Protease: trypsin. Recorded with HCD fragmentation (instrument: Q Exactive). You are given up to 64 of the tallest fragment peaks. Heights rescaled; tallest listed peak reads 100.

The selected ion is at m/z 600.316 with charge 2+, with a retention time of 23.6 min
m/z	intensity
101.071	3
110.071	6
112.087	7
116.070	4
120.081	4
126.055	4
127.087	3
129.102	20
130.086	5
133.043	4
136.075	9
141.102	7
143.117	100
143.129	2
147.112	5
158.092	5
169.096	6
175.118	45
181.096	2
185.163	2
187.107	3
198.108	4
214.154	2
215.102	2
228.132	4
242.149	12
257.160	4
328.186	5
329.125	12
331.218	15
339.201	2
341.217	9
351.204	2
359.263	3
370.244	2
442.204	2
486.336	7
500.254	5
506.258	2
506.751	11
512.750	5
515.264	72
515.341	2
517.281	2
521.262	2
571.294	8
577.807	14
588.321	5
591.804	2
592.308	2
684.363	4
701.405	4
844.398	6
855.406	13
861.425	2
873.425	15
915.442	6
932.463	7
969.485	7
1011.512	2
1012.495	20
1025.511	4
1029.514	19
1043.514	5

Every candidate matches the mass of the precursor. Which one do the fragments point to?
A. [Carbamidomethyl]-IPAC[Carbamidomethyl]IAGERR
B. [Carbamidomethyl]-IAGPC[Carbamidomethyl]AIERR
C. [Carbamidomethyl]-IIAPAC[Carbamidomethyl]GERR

A; [Carbamidomethyl]-IPAC[Carbamidomethyl]IAGERR. Matched b and y ions: 12 for A, 6 for B and 6 for C.

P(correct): 90%
Assigned peaks:
- immonium R-NH3, 112.087
- immonium C(cam), 133.043
- internal PA-CO, 141.102
- a1, 143.117
- y1-NH3, 158.092
- internal PA, 169.096
- y1, 175.118
- internal IAG, 242.149
- internal PAC[Carbamidomethyl], 329.125
- y2, 331.218
- b3, 339.201
- y6^2, 351.204
- y4-NH3, 500.254
- y9-H2O^2, 506.258
- y9-NH3^2, 506.751
- y9^2, 515.264
- y4, 517.281
- y5-NH3, 571.294
- y5, 588.321
- precursor-NH3^2, 591.804
- precursor-NH3^2 13C, 592.308
- y6, 701.405
- y7-NH3, 844.398
- y7, 861.425
- y8-NH3, 915.442
- y8, 932.463
- y9-H2O, 1011.512
- y9-NH3, 1012.495
- b9, 1025.511
- y9, 1029.514